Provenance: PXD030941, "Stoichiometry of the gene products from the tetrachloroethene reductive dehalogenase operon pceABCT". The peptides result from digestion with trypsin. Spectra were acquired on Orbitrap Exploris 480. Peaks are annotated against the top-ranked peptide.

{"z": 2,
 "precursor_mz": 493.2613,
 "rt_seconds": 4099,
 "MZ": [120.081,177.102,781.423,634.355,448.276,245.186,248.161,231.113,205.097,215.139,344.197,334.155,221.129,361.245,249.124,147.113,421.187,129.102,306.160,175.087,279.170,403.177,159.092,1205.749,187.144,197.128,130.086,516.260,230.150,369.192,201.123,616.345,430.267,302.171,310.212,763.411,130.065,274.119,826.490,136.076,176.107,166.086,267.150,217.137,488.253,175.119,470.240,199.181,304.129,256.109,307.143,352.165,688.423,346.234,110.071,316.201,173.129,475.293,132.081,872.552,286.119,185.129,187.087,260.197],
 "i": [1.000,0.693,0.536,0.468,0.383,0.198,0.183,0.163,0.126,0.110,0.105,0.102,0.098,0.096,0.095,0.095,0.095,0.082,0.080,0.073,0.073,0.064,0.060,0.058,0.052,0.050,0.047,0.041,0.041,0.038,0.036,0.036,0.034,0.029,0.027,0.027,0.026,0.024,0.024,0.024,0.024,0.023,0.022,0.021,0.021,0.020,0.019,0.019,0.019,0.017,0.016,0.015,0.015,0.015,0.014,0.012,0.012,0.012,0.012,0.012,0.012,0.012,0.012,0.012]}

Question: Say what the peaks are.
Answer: 120.081 imm F, 129.102 y1-H2O, 130.086 y1-NH3, 147.113 y1, 159.092 imm W, 173.129 int SL-CO, 177.102 a2, 187.087 b2-H2O, 187.144 int LT-CO, 197.128 int LT-H2O, 201.123 int SL, 205.097 b2, 215.139 int LT, 230.150 y2-H2O, 248.161 y2, 256.109 int WS-H2O, 274.119 int WS, 302.171 int SLT, 334.155 b3-H2O, 352.165 b3, 361.245 y3, 403.177 int FWS-H2O, 421.187 int FWS, 430.267 y4-H2O, 448.276 y4, 488.253 int WSLT, 616.345 y5-H2O, 634.355 y5, 763.411 y6-H2O, 781.423 y6

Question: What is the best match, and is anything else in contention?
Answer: GFFWSLTK
Confidence in the match: almost certain, 99%

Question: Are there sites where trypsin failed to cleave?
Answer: It has none.